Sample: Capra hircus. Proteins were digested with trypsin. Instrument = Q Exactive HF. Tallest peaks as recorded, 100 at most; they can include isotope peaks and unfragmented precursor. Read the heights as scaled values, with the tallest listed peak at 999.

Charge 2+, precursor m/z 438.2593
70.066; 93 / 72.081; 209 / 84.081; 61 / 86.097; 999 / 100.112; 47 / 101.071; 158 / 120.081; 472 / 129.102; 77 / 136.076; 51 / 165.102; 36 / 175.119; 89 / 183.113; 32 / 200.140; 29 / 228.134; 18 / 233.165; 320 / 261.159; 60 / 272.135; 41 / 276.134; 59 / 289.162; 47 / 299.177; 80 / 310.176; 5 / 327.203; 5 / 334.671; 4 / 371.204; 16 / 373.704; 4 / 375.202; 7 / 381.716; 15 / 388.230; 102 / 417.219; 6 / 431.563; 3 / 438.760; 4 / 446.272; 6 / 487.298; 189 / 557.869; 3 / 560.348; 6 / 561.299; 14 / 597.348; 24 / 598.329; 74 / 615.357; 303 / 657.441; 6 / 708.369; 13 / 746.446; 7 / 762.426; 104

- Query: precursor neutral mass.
  874.504 Da, the result of (m/z minus 1.00728) times 2.

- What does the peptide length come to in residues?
  It has 7 residues.

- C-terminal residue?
  Arginine, written R.

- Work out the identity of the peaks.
  175.119 y1
289.162 y2
388.230 y3
487.298 y4
615.357 y5
762.426 y6
381.716 y6 2+
261.159 b2
272.135 y2-NH3
598.329 y5-NH3
371.204 b3-H2O
233.165 a2
200.140 int QV-CO
228.134 int QV
276.134 int FQ
327.203 int QVV
375.202 int FQV
72.081 Imm-V
86.097 Imm-L/I
101.071 Imm-Q
120.081 Imm-F

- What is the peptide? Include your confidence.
  IFQVVNR
Probability correct: 99%